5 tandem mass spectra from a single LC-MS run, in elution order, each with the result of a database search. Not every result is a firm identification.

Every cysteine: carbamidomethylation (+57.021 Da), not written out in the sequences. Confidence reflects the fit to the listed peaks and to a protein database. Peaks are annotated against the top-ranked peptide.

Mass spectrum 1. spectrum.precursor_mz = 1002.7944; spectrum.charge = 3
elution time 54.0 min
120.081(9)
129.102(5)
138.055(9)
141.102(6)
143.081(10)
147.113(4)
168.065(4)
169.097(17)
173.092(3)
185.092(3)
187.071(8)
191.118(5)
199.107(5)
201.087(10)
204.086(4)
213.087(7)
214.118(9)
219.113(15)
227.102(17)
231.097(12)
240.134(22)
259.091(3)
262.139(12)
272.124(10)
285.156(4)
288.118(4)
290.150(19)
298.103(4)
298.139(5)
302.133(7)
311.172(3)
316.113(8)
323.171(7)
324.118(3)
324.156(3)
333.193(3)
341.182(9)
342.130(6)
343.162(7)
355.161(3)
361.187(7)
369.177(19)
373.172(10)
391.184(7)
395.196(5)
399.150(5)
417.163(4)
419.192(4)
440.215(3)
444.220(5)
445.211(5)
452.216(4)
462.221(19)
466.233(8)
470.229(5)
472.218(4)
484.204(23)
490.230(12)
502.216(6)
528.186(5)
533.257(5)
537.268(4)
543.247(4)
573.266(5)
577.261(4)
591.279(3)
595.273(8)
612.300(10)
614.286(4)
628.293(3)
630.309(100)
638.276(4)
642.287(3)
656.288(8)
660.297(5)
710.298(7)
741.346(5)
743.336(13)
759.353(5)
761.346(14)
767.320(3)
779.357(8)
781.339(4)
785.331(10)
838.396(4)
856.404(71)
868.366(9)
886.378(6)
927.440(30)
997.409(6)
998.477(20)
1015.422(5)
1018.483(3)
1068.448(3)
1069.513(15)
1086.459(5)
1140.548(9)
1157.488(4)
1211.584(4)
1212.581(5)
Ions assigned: {"630.309": "y6", "856.404": "y8", "927.440": "y9", "484.204": "int. PAAED", "240.134": "int. PAA", "998.477": "y10", "369.177": "int. AAPE", "462.221": "y4", "290.150": "b3", "169.097": "int. PA", "227.102": "int. PE", "219.113": "b2", "1069.513": "y11", "761.346": "b8-H2O", "490.230": "b5", "262.139": "y2", "231.097": "int. TE", "272.124": "int. AAE", "143.081": "int. AA", "201.087": "int. AE", "373.172": "y3-H2O", "612.300": "y6-H2O", "120.081": "imm F", "214.118": "int. AAA", "1140.548": "y12", "341.182": "int. TPAA", "466.233": "int. PEPAA", "595.273": "int. PEPAAE", "779.357": "b8", "316.113": "int. EGE", "187.071": "int. EG", "213.087": "int. TE-H2O", "391.184": "y3", "361.187": "b4", "302.133": "int. ATE", "343.162": "int. AAAE", "141.102": "int. PA-CO", "759.353": "y7", "199.107": "int. TP", "191.118": "a2", "129.102": "y1-H2O", "741.346": "y7-H2O", "533.257": "y5", "298.139": "int. APE", "1212.581": "y13 isotope", "660.297": "b7-H2O", "1211.584": "y13", "298.103": "int. EGE-H2O", "288.118": "int. AES", "577.261": "b6", "417.163": "int. TEGE", "147.113": "y1", "285.156": "int. AAAA", "838.396": "y8-H2O", "472.218": "b5-H2O", "1018.483": "b11", "324.156": "int. PEP", "311.172": "int. AAAP", "333.193": "a4", "259.091": "int. EE", "173.092": "int. AT"}
Candidate peptides:
1. FAAAESTTPAATEGEETEAAAAAPEPAAEDK with an M+2 precursor (0.99)
Taxon: Treponema denticola | Neutral mass: 3005.361 Da (M+2 peak) | Order taken from the database: F1-A2, P9-A11, T12-E18

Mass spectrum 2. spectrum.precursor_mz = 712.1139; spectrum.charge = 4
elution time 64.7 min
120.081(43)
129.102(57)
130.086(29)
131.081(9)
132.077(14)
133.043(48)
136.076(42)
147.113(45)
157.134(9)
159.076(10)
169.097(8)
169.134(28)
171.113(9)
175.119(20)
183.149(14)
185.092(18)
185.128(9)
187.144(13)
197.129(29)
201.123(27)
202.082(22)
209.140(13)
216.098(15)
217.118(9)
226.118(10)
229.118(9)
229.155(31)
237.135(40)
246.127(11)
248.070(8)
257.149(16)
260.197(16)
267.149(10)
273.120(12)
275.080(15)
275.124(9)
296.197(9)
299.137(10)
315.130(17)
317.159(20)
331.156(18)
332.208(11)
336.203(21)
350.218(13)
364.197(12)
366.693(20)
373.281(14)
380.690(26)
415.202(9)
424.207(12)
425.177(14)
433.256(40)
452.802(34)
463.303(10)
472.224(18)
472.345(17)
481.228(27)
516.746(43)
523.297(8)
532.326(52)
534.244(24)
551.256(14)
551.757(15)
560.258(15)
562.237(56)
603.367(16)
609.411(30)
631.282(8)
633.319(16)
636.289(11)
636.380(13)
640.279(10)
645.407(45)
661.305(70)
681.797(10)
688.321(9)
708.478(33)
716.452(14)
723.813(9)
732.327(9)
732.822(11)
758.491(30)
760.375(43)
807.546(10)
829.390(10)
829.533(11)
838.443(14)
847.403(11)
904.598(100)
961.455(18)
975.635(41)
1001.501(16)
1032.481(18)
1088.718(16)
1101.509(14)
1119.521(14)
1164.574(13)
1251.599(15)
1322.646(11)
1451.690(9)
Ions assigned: {"904.598": "y8", "661.305": "b6", "129.102": "y1-H2O", "562.237": "b5", "532.326": "int. PVVHV", "133.043": "imm C(cam)", "645.407": "int. PVVHVL", "147.113": "y1", "760.375": "b7", "516.746": "b10++", "975.635": "y9", "433.256": "int. PVVH", "237.135": "int. HV", "452.802": "y8++", "708.478": "y6", "609.411": "y5", "197.129": "int. PV", "130.086": "y1-NH3", "169.134": "int. PV-CO", "481.228": "b9++", "380.690": "b7++", "534.244": "a5", "202.082": "int. SN", "336.203": "int. HVV", "472.224": "b9-H2O++", "1032.481": "b10", "961.455": "b9", "331.156": "b6++", "472.345": "y4", "1088.718": "y10", "260.197": "y2", "560.258": "b11++", "275.080": "int. NC", "551.757": "b11-H2O++ isotope", "216.098": "int. TN", "551.256": "b11-H2O++", "425.177": "b4", "373.281": "y3", "1119.521": "b11", "1101.509": "b11-H2O", "350.218": "int. HVL", "209.140": "int. HV-CO", "187.144": "y3++", "273.120": "int. SNA", "424.207": "b8++", "732.822": "b14-H2O++ isotope", "847.403": "b8", "640.279": "b12++", "829.390": "b8-H2O", "463.303": "int. HVLL", "159.076": "b2", "681.797": "b13-H2O++", "807.546": "y7", "415.202": "b8-H2O++", "157.134": "int. LA-CO", "275.124": "int. HH", "131.081": "a2", "185.128": "int. LA", "732.327": "b14-H2O++", "296.197": "int. PVV", "248.070": "int. SC", "169.097": "int. AP"}
Candidate peptides:
1. ASEHHVVSNASCTTNCLAPVVHVLLK with an M+2 precursor (0.98)
Taxon: Treponema denticola | Neutral mass: 2844.426 Da (M+2 peak) | Order taken from the database: A1-S2, E3-H4, T13-C16

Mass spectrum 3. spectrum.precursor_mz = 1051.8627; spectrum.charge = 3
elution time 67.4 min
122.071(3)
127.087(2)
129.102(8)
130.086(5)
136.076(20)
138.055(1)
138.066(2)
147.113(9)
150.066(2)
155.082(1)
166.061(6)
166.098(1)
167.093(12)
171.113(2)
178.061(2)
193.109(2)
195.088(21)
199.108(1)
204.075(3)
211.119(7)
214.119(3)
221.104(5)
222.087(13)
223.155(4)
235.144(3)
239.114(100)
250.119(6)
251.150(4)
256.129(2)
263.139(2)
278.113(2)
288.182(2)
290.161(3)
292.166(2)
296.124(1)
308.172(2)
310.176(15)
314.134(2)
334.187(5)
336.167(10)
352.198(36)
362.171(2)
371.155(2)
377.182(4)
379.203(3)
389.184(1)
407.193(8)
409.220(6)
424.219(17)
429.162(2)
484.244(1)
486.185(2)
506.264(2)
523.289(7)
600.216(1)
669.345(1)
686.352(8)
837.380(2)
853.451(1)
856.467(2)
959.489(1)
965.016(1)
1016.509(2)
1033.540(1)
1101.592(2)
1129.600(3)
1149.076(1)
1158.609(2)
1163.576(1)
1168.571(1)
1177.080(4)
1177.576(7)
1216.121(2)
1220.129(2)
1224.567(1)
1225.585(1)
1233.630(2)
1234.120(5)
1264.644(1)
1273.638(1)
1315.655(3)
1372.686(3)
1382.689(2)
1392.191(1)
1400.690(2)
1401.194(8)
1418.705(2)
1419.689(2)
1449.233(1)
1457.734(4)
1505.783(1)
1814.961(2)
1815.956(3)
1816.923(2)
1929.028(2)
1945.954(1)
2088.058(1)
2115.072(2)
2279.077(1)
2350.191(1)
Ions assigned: {"239.114": "b2", "352.198": "b3", "136.076": "imm Y", "424.219": "y3", "310.176": "y2", "147.113": "y1", "1401.194": "y25++", "407.193": "y3-NH3", "686.352": "y5", "129.102": "y1-H2O", "1177.576": "b22++", "523.289": "y4", "211.119": "a2", "409.220": "b4", "334.187": "b3-H2O", "130.086": "y1-NH3", "221.104": "b2-H2O", "1234.120": "b23++", "377.182": "int. YVN", "223.155": "int. HI-CO", "1457.734": "y26++", "251.150": "int. HI", "1315.655": "b24++", "1372.686": "y24++", "1815.956": "y15", "235.144": "int. YV-CO", "214.119": "int. VN", "2115.072": "y18", "429.162": "int. PTDD", "1158.609": "y20++", "1929.028": "y16", "292.166": "y2-H2O", "308.172": "int. HIG", "263.139": "int. YV", "1216.121": "y21++", "1101.592": "y19++", "127.087": "int. GP-CO", "856.467": "y7", "837.380": "b8", "171.113": "int. IG", "256.129": "int. GPT", "506.264": "b5", "2279.077": "b21-H2O", "1392.191": "y25-H2O++", "1273.638": "y22++", "155.082": "int. GP", "1149.076": "b21++", "1264.644": "y22-H2O++", "965.016": "y16++", "1449.233": "y26-NH3++", "1225.585": "b23-NH3++", "1168.571": "b22-H2O++", "1224.567": "b12", "199.108": "int. PT"}
Candidate peptides:
1. THIGPTDDNSSVIYLRPETAQ(deam)GIYVNYK with an M+1 precursor (0.75)
2. THIGPTDDN(deam)SSVIYLRPETAQGIYVNYK with an M+1 precursor (0.15)
Taxon: Treponema denticola | Neutral mass: 3152.566 Da (M+1 peak)

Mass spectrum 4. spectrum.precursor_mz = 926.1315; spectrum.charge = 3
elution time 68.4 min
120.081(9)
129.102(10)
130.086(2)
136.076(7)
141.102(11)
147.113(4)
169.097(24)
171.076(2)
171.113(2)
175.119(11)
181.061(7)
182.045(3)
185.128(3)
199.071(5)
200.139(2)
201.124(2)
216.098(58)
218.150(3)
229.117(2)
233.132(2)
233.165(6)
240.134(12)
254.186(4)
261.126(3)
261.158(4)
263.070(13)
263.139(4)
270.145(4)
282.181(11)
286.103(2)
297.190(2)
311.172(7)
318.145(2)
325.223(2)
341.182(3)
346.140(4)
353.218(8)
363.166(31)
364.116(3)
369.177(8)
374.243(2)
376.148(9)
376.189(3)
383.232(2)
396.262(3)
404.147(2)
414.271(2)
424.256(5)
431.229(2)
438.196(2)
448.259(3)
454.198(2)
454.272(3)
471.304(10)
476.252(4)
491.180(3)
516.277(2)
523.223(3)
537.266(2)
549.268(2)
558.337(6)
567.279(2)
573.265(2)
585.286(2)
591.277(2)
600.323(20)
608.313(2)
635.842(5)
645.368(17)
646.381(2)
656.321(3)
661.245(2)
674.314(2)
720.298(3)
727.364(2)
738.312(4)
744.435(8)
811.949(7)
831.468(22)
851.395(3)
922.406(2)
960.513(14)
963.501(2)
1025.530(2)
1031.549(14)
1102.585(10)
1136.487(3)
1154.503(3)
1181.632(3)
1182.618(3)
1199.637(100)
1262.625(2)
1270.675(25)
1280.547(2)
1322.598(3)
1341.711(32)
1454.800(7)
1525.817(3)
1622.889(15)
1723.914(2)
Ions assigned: {"1199.637": "y12", "216.098": "b2", "1341.711": "y14", "363.166": "b3", "1270.675": "y13", "169.097": "int. PA", "831.468": "y8", "600.323": "y12++", "645.368": "y6", "1622.889": "y17", "1031.549": "y10", "960.513": "y9", "263.070": "int. DM(ox)", "240.134": "int. AAP", "175.119": "y1", "282.181": "int. PAI", "141.102": "int. PA-CO", "1102.585": "y11", "471.304": "y4", "120.081": "imm F", "744.435": "y7", "353.218": "int. PAIA", "369.177": "int. PAAE", "811.949": "y17++", "311.172": "int. AAPA", "1454.800": "y15", "558.337": "y5", "233.165": "int. FI-CO", "199.071": "b2-NH3", "424.256": "int. PAIAA", "635.842": "y13++", "270.145": "int. TPA", "261.158": "int. FI", "476.252": "b4", "738.312": "b6", "346.140": "b3-NH3", "1182.618": "y12-NH3", "185.128": "int. AI", "1154.503": "b10", "376.189": "int. FID", "1322.598": "b12", "1136.487": "b10-H2O", "523.223": "int. FIDM(ox)", "1181.632": "y12-H2O", "491.180": "int. DM(ox)LN(deam)", "720.298": "b6-H2O", "851.395": "b7", "261.126": "int. M(ox)L", "448.259": "a4", "297.190": "int. PAK", "591.277": "b5", "233.132": "int. M(ox)L-CO", "383.232": "int. TPAI", "229.117": "int. ID", "573.265": "b5-H2O", "201.124": "int. ID-CO", "516.277": "y10++", "674.314": "b6-CH4SO", "200.139": "int. AK", "963.501": "y20++"}
Candidate peptides:
1. SQFIDM(ox)LN(deam)STPAIAAPAAESVSSPAKR (0.95)
Taxon: Treponema denticola | Neutral mass: 2775.373 Da | Order taken from the database: S1-Q2, N8-T10, P11-A12, P24-K26

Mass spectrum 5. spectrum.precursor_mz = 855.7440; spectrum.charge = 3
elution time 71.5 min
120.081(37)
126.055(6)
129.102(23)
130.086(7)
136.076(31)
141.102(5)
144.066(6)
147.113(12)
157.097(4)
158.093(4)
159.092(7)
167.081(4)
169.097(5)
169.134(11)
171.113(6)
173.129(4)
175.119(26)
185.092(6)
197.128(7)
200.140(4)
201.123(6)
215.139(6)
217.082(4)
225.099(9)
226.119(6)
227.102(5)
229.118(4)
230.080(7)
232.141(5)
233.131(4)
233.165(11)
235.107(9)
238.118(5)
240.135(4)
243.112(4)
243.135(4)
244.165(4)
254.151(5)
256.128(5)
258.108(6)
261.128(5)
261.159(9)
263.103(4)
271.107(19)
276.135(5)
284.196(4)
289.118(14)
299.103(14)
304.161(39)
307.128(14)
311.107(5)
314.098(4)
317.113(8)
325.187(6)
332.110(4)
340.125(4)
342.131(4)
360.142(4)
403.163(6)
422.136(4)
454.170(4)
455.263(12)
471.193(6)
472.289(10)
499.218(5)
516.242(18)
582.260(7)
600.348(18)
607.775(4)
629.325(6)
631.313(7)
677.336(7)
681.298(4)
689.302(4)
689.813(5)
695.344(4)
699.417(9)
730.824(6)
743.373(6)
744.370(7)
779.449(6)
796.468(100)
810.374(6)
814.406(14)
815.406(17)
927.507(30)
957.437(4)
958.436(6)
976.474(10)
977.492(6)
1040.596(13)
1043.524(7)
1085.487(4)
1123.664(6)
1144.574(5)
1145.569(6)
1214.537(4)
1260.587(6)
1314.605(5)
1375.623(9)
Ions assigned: {"796.468": "y8", "120.081": "imm F", "136.076": "imm Y", "927.507": "y9", "175.119": "y1", "600.348": "y6", "1040.596": "y10", "455.263": "y4-NH3", "472.289": "y4", "225.099": "b2", "699.417": "y7", "677.336": "b6-H2O", "582.260": "b5", "779.449": "y8-NH3", "226.119": "int. GAP", "810.374": "b7", "325.187": "int. PVGA", "958.436": "b8 isotope", "256.128": "int. APS", "238.118": "int. APS-H2O", "254.151": "int. PVG", "1214.537": "b10", "689.302": "b11++", "1085.487": "b9", "340.125": "b3", "607.775": "b10++", "158.093": "y1-NH3", "957.437": "b8", "695.344": "b6", "454.170": "b4"}
Candidate peptides:
1. HSDNKIDFQEYM(ox)IMPVGAPSIR with an M+1 precursor (0.90)
Taxon: Treponema denticola | Neutral mass: 2564.210 Da (M+1 peak) | Order taken from the database: H1-S2, G17-A18, P19-I21

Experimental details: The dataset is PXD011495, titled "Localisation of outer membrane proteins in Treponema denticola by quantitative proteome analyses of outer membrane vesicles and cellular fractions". The sample derives from Treponema denticola ATCC 35405. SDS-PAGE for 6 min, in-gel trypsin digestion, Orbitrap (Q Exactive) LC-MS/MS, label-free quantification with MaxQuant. Sample conditions: strain: ATCC 35405. The proteins had been digested by trypsin. The spectra were recorded on Q Exactive.